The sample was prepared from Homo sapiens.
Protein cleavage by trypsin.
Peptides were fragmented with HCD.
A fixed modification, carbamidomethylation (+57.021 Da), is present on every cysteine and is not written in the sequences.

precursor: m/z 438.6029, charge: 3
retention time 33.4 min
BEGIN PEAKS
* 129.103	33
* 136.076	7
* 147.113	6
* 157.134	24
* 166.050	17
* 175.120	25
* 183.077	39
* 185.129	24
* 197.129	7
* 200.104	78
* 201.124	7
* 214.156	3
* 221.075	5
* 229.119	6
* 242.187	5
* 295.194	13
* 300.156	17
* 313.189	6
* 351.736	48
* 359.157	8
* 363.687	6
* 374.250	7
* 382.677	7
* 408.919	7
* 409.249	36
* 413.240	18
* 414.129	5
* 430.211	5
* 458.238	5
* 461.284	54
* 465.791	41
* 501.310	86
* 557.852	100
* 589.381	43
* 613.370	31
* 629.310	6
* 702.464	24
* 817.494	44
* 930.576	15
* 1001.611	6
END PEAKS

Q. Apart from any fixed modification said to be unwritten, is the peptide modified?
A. None.

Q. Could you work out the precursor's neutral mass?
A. The m/z less the proton mass (1.00728), all multiplied by 3, is 1312.787 Da.

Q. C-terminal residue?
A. Arginine [R].

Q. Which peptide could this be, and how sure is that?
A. AQIAIDIKSAKR
ID confidence: 99%
Alternative assignments: none

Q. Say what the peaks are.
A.
175.120  y1
374.250  y3
461.284  y4
589.381  y5
295.194  y5++
702.464  y6
351.736  y6++
817.494  y7
409.249  y7++
930.576  y8
465.791  y8++
1001.611  y9
501.310  y9++
557.852  y10++
200.104  b2
313.189  b3
613.370  y11-NH3++
183.077  b2-NH3
157.134  int. IA-CO
185.129  int. IA
201.124  int. ID-CO
229.119  int. ID
242.187  int. IK
300.156  int. AID
413.240  int. IAID

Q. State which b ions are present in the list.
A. b2 and b3.

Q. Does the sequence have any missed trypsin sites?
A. n = 2; after K8 and K11.

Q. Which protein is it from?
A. Exosome RNA helicase MTR4 (MTREX, P42285), residues 826 to 837.

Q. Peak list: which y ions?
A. y1, y3, y4, y5, y6, y7, y8, y9 and y10.